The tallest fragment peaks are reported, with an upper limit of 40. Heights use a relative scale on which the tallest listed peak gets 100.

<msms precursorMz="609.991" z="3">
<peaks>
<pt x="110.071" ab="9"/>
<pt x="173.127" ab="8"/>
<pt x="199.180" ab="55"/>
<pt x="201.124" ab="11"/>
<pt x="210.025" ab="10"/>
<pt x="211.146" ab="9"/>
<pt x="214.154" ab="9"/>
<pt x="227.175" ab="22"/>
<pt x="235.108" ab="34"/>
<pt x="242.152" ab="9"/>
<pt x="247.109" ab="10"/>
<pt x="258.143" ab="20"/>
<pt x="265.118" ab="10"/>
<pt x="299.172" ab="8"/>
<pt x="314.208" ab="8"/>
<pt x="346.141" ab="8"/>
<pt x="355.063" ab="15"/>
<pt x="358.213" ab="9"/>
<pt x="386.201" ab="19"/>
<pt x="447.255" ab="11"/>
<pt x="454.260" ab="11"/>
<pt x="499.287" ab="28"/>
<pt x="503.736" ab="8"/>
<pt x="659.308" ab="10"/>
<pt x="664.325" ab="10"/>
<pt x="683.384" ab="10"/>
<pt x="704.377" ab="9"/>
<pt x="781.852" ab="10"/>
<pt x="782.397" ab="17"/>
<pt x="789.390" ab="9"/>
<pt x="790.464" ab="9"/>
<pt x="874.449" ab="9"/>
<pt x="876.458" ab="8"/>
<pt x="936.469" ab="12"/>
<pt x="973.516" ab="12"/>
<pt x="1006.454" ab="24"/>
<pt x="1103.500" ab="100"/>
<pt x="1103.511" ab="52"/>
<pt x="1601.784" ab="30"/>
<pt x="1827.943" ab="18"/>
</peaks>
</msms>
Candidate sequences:
1) LISGIQLPPSYHSSSNK - good, 90%
Modifications: none
Formula: C81H130N22O26
Calculated mass: 1826.9527 Da
Explained intensity: 40%
Backbone bonds with an ion: 5 of 16
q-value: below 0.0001
Observed mass: 1826.951 Da
Order not shown by the fragments: G4-L7, P9-Y11, H12-K17
What each peak is:
ion	m/z
a2	199.180
y10	1103.511
y15	1601.784
y9	1006.454
b2	227.175
int ISG	258.143
int SGIQ	386.201
y6	659.308
y12-17(2+)	664.325
H immonium	110.071
int GIQ	299.172
b3	314.208
y9(2+)	503.736

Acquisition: The sample was taken from Sus scrofa domesticus. The sample: material: spermatozoa. The proteins were cleaved with trypsin. Source instrument: TripleTOF 5600.